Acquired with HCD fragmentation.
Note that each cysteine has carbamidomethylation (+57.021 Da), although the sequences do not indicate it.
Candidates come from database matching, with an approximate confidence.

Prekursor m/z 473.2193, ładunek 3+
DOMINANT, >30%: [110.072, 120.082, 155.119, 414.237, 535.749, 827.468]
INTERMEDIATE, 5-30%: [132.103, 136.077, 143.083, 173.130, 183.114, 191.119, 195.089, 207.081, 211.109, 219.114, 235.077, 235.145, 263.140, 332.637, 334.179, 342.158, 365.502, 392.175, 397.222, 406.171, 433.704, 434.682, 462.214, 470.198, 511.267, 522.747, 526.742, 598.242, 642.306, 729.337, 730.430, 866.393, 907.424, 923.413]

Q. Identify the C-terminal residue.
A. Leucine or isoleucine, written L/I.

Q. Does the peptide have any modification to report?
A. Yes. To report: oxidation on M1.

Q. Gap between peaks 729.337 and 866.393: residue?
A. The two peaks differ by 137.056; this matches histidine (H), residue mass 137.059.

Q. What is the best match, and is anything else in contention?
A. M(ox)SIFGHSMGGHGAL
Reliability: very strong
Lower-ranked matches: none

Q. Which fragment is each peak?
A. {"imm. F": 120.08, "imm. H": 110.07, "y11++": 535.75, "y8": 729.34, "y10++": 462.21, "y9++": 433.70, "y11-H2O++": 526.74, "int. GH": 195.09, "y7": 642.31, "y1": 132.10, "y6": 511.27, "a2": 207.08, "y10": 923.41, "int. FGH": 342.16, "b2": 235.08, "y9": 866.39, "y4": 397.22}

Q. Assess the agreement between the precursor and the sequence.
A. Against the calculated m/z of 473.2166, the error is +5.8 ppm.